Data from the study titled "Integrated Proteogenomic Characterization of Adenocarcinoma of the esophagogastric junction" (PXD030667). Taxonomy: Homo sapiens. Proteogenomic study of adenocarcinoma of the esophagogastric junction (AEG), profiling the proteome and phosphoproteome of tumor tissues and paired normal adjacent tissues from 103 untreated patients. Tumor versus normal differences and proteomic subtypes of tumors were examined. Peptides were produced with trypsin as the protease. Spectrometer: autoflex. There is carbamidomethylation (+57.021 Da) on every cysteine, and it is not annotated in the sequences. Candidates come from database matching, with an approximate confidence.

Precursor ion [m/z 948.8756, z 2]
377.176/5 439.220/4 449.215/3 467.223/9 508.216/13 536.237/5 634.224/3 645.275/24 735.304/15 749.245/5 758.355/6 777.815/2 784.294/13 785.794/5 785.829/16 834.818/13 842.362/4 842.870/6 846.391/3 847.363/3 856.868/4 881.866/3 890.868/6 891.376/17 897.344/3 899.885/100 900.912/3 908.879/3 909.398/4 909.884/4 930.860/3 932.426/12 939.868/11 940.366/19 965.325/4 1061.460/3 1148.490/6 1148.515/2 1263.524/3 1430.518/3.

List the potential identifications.
DLTHS(+79.97)DSESSLHMSDR
Probability: 0.99

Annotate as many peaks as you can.
377.176 y3
508.216 y4
645.275 y5
758.355 y6
932.426 y8
1061.460 y9
1148.490 y10
1263.524 y11
1430.518 y12
784.294 y13^2+
834.818 y14^2+
467.223 b4
634.224 b5
749.245 b6
965.325 b8
735.304 y13-H3PO4^2+
785.829 y14-H3PO4^2+
842.362 y15-H3PO4^2+
449.215 b4-H2O
536.237 b5-H3PO4
899.885 precursor-H3PO4^2+
939.868 precursor-H2O^2+
940.366 precursor-NH3^2+
842.870 y15-H3PO4^2+ isotope

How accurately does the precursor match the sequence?
Error in ppm: +0.5 (calculated m/z 948.8751).

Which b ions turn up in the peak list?
b4, b5, b6 and b8.

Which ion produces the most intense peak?
m/z 899.885, ion precursor-H3PO4^2+, the whole peptide after loss of phosphoric acid.

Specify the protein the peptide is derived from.
Stromal interaction molecule 1 (STIM1, Q13586), residues 515 to 530.